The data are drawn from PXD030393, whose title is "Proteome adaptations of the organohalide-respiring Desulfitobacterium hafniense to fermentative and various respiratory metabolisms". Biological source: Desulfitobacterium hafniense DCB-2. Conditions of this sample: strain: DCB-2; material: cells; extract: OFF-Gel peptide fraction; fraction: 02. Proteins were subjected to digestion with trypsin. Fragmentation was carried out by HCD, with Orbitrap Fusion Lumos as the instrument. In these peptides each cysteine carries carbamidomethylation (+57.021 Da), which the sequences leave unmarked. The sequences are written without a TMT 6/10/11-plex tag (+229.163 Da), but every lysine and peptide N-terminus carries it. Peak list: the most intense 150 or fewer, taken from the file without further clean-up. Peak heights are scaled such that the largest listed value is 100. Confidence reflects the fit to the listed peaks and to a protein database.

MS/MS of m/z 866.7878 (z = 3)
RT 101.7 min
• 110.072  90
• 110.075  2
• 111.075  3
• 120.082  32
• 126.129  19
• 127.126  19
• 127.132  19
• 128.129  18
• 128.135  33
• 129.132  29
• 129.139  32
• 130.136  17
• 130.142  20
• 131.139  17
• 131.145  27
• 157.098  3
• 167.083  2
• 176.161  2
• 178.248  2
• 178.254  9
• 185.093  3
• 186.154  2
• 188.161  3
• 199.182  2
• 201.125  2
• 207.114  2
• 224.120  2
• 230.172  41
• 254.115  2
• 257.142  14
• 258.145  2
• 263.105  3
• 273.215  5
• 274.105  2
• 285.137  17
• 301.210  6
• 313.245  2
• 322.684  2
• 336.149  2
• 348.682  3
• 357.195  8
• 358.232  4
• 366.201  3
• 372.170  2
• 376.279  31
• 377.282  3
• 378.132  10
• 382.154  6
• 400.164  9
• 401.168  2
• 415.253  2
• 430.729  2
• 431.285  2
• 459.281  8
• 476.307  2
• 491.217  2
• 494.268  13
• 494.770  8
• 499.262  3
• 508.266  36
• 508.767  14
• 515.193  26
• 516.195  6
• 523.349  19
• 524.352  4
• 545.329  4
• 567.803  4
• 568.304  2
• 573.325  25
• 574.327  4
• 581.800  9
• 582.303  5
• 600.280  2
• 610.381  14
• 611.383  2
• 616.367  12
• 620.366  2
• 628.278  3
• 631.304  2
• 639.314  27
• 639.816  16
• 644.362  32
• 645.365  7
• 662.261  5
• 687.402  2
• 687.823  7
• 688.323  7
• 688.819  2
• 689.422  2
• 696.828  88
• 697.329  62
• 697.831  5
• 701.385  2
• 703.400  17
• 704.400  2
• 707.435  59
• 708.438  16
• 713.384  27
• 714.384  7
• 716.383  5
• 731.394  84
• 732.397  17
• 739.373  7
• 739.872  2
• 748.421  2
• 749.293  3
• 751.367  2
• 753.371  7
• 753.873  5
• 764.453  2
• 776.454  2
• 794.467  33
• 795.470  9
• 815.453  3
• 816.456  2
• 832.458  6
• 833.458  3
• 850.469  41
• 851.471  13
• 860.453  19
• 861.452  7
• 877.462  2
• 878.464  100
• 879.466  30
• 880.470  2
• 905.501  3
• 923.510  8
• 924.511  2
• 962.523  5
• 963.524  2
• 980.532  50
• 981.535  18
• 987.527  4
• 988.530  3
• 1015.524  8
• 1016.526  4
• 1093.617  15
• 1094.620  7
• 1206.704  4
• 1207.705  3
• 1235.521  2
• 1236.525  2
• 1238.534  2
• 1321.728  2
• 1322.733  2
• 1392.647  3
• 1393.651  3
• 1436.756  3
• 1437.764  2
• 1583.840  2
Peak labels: imm. H 110.072 | imm. H 13C 111.075 | imm. F 120.082 | reporter 126.129 | reporter 127.126 | reporter 127.132 | reporter 128.129 | reporter 128.135 | reporter 129.132 | reporter 129.139 | reporter 130.136 | reporter 130.142 | reporter 131.139 | reporter 131.145 | int(SP-CO) 157.098 | int(SP-H2O) 167.083 | int(SP) 185.093 | cleaved tag 230.172 | int(FH-CO) 257.142 | int(FH-CO) 13C 258.145 | int(FD) 263.105 | a1 273.215 | int(GES) 274.105 | int(FH) 285.137 | b1 301.210 | b2 358.232 | int(SFH) 372.170 | y1 376.279 | y1 13C 377.282 | int(FDD) 378.132 | int(HFD) 400.164 | int(ESPS) 401.168 | a3 431.285 | b3 459.281 | int(FDDL) 491.217 | b8-H2O²⁺ 499.262 | b8²⁺ 508.266 | b8²⁺ 13C 508.767 | int(HFDD) 515.193 | int(HFDD) 13C 516.195 | y2 523.349 | y2 13C 524.352 | a4 545.329 | b4 573.325 | b4 13C 574.327 | b9²⁺ 581.800 | b9²⁺ 13C 582.303 | y3 610.381 | y3 13C 611.383 | a5 616.367 | b10²⁺ 639.314 | b10²⁺ 13C 639.816 | b5 644.362 | b5 13C 645.365 | b11-H2O²⁺ 687.823 | b11-H2O²⁺ 13C 688.323 | b11-H2O²⁺ 13C2 688.819 | y4-H2O 689.422 | b11²⁺ 696.828 | b11²⁺ 13C 697.329 | b11²⁺ 13C2 697.831 | a6 703.400 | a6 13C 704.400 | y4 707.435 | y4 13C 708.438 | b6-H2O 713.384 | b6-H2O 13C 714.384 | b6 731.394 | b6 13C 732.397 | b12²⁺ 753.371 | b12²⁺ 13C 753.873 | y5-H2O 776.454 | y5 794.467 | y5 13C 795.470 | a7 850.469 | a7 13C 851.471 | b7-H2O 860.453 | b7-H2O 13C 861.452 | b7 878.464 | b7 13C 879.466 | b7 13C2 880.470 | y6-H2O 905.501 | y6 923.510 | y6 13C 924.511 | y7-H2O 962.523 | y7-H2O 13C 963.524 | y7 980.532 | y7 13C 981.535 | a8 987.527 | a8 13C 988.530 | b8 1015.524 | b8 13C 1016.526 | y8 1093.617 | y8 13C 1094.620 | y9 1206.704 | y9 13C 1207.705 | y10 1321.728 | y10 13C 1322.733 | b11 1392.647 | b11 13C 1393.651 | y11 1436.756 | y11 13C 1437.764 | y12 1583.840
Matches:
#1 AGTNASFHFDDLIGESPSFK: 0.99
Molecular formula: C112[13C]8H178N26[15N]2O36; Theoretical neutral mass: 2597.3168 Da; Mass error: +9.5 ppm; Intensity explained: 92%; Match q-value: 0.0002